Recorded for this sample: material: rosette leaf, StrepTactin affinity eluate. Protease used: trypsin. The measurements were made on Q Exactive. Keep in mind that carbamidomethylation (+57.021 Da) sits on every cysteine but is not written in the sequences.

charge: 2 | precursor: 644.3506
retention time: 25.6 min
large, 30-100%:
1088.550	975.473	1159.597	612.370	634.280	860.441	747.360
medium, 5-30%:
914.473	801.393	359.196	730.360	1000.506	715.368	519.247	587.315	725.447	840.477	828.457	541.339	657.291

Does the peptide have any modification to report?
No.

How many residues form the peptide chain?
It contains 12 residues.

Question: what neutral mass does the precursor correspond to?
1286.687 Da [(m/z − 1.00728) × 2].

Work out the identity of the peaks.
519.247 = y5+ | 634.280 = y6+ +D | 747.360 = y7+ +I | 860.441 = y8+ +L | 975.473 = y9+ +D | 1088.550 = y10+ +I | 1159.597 = y11+ +A | 541.339 = b5+

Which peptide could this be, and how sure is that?
KAIDLIDEAGSR
Confidence: very high, 99%
Alternative assignments: n/a

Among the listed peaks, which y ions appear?
y5, y6, y7, y8, y9, y10 and y11.

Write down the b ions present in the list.
b5.

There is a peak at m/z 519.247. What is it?
m/z 519.247 is assigned as y5+, that is, the last 5 residues (EAGSR), charge 1+.